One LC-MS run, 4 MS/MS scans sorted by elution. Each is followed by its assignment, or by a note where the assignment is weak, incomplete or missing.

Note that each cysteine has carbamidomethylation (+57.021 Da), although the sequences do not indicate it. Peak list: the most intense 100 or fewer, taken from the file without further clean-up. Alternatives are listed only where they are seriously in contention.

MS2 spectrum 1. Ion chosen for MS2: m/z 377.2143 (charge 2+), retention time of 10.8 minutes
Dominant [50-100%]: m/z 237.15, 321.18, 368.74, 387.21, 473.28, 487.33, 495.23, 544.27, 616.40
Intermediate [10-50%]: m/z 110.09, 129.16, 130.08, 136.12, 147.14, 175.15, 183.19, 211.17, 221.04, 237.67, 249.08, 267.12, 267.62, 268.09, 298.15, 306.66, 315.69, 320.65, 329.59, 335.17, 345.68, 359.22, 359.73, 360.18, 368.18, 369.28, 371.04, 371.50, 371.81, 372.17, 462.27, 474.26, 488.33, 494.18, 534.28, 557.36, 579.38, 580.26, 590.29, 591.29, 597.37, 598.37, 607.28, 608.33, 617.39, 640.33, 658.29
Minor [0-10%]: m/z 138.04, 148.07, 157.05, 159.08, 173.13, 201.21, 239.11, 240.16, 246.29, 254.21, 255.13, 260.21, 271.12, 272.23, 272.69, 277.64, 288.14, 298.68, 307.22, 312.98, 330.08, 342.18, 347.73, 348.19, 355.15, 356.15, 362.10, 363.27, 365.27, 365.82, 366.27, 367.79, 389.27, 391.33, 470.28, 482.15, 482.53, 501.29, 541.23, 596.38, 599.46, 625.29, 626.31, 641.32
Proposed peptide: unidentified

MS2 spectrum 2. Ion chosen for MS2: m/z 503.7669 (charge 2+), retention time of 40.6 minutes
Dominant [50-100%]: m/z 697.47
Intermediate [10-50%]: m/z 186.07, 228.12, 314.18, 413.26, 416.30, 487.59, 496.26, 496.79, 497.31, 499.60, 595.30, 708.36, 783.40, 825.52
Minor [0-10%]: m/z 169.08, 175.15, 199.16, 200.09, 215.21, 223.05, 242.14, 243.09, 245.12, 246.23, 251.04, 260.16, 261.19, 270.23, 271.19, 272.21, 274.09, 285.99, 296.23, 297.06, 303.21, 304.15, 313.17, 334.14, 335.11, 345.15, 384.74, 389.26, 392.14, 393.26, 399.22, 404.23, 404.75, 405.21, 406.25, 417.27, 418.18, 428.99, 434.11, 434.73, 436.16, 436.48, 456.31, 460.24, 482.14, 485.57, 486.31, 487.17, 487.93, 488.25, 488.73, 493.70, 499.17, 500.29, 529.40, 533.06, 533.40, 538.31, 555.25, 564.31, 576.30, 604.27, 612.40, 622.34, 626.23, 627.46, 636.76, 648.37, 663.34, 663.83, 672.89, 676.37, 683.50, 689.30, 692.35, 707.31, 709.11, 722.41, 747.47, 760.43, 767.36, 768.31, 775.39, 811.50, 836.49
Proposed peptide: no reliable match

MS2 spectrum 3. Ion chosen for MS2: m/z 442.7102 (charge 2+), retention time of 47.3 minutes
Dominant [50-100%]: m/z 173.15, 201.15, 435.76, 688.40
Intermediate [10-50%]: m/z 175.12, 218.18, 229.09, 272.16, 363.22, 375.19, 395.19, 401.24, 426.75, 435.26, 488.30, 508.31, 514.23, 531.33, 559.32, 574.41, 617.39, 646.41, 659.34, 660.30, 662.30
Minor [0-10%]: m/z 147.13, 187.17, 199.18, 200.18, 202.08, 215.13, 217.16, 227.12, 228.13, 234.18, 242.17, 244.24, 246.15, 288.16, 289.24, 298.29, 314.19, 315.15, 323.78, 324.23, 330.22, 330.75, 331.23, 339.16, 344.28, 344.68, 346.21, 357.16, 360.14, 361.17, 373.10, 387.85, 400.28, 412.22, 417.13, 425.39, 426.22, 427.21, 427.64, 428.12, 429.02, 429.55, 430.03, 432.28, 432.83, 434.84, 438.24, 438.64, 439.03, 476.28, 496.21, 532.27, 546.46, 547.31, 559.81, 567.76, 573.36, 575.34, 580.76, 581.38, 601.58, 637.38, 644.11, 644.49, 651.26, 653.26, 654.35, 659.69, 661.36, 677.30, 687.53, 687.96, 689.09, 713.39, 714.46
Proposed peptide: no reliable match

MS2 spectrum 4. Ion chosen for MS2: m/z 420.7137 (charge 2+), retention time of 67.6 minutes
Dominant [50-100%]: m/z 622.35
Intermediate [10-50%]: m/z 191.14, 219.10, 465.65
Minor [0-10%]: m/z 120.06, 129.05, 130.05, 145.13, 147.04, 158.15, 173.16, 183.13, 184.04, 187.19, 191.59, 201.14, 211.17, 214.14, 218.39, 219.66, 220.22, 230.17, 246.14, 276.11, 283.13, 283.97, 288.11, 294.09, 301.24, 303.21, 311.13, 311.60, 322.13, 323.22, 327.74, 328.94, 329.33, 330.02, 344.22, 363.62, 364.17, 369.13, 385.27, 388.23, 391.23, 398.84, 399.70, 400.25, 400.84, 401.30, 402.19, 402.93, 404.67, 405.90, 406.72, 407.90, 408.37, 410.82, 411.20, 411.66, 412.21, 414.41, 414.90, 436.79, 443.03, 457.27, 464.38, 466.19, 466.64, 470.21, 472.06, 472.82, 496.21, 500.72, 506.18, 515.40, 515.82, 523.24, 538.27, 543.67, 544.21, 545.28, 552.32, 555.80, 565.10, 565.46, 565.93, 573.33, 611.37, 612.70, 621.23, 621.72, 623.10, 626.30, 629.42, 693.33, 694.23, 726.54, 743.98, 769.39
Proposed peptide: AFGFDGVK (75%)
Labelled peaks: 120.06 = imm(F) | 147.04 = y1 | 191.14 = a2 | 219.10 = b2 | 276.11 = b3 | 303.21 = y3 | 385.27 = y7^2+ | 411.66 = precursor-H2O^2+ | 538.27 = b5 | 622.35 = y6 | 694.23 = b7 | 769.39 = y7

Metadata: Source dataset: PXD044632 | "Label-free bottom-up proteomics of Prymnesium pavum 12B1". Organism(s): Prymnesium parvum. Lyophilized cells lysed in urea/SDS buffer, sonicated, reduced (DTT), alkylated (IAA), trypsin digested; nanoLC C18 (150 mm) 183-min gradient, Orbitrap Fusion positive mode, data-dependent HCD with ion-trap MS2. Sample details: strain: 12B1; material: lyophilized cell pellet; extract: tryptic peptides (urea/SDS lysate). Enzyme used for proteolysis: trypsin. Instrument: Orbitrap Fusion (fragmentation by CID). Expect fragment mass errors of up to 0.5 m/z.